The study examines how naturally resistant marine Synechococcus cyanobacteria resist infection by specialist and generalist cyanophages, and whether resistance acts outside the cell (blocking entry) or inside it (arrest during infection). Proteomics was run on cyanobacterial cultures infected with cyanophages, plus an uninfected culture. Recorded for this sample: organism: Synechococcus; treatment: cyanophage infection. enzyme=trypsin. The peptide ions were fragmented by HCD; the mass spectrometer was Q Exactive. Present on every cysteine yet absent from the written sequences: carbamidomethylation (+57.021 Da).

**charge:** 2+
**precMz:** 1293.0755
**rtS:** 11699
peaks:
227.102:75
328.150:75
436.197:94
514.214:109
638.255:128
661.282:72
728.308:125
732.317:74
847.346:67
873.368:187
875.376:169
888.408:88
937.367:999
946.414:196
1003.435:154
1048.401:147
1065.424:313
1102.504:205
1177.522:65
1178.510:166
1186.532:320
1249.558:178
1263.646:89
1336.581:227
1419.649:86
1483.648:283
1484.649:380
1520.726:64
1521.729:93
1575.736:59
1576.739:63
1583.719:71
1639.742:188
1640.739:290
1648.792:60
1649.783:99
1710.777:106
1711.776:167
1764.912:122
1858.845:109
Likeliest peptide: VDPETGEFAGVFSAIQPSDSDM(+15.99)GGR
How sure: very high, 99%
Molecular formula: C109H165N29O42S
Explained intensity: 79%
Bonds covered: 10 of 24
Neutral mass: 2584.136 Da
Order not shown by the fragments: V1-E7, F12-A14, P17-D19, S20-D21, M22-R25
Fragment ions: {"y9": 937.367, "y14 isotope": 1484.649, "y10": 1065.424, "y16 isotope": 1640.739, "y14": 1483.648, "b11": 1102.504, "b9": 946.414, "y16": 1639.742, "y9-CH4SO": 873.368, "b8": 875.376, "y17 isotope": 1711.776, "y11": 1178.510, "b10": 1003.435, "y10-NH3": 1048.401, "y6": 638.255, "b7": 728.308, "internal PETGE": 514.214, "y17": 1710.777, "b16 isotope": 1649.783, "y4": 436.197, "b15 isotope": 1521.729, "y14-CH4SO": 1419.649, "internal PET": 328.150, "internal PE": 227.102, "internal PETGEF": 661.282, "y23-NH3++": 1177.522, "b15": 1520.726, "y16-CH4SO isotope": 1576.739, "b16": 1648.792, "y16-CH4SO": 1575.736}